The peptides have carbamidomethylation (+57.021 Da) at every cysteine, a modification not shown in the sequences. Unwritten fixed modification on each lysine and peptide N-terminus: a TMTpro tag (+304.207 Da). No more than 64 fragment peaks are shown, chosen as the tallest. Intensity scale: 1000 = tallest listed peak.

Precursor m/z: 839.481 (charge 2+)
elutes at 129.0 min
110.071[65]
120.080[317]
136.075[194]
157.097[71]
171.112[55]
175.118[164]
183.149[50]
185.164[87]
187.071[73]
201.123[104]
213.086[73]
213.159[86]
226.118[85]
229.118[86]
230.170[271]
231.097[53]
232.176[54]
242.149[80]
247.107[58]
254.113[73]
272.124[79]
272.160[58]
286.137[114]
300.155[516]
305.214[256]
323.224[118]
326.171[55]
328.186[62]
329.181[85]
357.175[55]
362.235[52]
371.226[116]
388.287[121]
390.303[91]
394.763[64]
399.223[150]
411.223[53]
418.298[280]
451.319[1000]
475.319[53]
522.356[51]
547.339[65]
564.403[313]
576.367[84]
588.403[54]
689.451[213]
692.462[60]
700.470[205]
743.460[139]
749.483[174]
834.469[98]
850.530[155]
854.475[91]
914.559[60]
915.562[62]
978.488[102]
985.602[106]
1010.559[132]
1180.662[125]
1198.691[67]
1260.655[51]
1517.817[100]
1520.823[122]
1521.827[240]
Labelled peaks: y_1 +R = 175.118 | y_6 = 700.470 | y_8 +VD = 914.559 | y_9 +A = 985.602 | y_11 +CD = 1260.655 | b_1 +L = 418.298 | b_6 = 978.488 | a_1 = 390.303 | whole tag = 305.214 | y_8 iso1 = 915.562
Match: LCDAVDVLLSLR
Estimated confidence: very likely
Modified residues: only the fixed ones; Explained intensity: 17%; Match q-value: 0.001; Taxon: Mus musculus

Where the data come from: The sample originates from Mus musculus. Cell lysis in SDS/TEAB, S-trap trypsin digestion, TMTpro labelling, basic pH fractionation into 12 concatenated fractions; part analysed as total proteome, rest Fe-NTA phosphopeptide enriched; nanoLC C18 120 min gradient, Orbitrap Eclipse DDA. Conditions of this sample: material: chondrocytes; extract: total protein (unenriched); fraction: 03. The protease here was trypsin.